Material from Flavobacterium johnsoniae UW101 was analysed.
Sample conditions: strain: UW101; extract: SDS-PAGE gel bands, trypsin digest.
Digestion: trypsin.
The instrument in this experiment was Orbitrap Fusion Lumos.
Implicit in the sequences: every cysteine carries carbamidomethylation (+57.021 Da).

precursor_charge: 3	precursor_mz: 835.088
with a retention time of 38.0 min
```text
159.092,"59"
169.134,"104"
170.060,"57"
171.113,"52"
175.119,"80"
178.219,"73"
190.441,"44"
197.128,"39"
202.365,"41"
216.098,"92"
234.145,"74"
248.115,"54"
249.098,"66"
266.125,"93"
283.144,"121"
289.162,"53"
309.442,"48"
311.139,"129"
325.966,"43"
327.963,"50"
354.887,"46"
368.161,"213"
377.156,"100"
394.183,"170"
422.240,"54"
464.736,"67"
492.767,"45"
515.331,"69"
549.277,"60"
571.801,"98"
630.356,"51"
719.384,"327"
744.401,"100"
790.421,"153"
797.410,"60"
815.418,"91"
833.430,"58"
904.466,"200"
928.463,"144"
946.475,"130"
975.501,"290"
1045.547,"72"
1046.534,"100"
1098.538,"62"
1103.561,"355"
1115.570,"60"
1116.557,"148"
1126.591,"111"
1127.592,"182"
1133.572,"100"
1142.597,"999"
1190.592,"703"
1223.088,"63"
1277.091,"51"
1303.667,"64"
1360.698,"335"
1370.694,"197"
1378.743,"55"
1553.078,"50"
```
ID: QHQPLAGTVSNPMPVW(+15.99)NDIINR (0.99)
Monoisotopic mass: 2502.2438 Da
Matched intensity: 41%
Backbone bonds with an ion: 12 of 21
Precursor neutral mass: 2502.242 Da
Residues whose order the peaks leave open: Q1-H2, P4-T8, V9-N11, P12-M13
Annotation:
175.119 → y1
289.162 → y2
515.331 → y4
630.356 → y5
744.401 → y6
946.475 → y7
1045.547 → y8
1142.597 → y9
571.801 → y9 2+
1370.694 → y11
266.125 → b2
394.183 → b3
833.430 → b8
1133.572 → b11
928.463 → y7-H2O
464.736 → y7-H2O 2+
1046.534 → y19-H2O 2+
248.115 → b2-H2O
249.098 → b2-NH3
377.156 → b3-NH3
815.418 → b8-H2O
1115.570 → b11-H2O
169.134 → internal-PV-CO
197.128 → internal-PV
159.092 → imm. W
Another precursor seems to contribute: YFGLSGAANAPYNLGR, 2+, precursor 835.92. Ions: b2 311.139, b3 368.161, y6 719.384, y7 790.421, y8 904.466, y9 975.501, y11 1103.561, y12 1190.592, y14 1360.698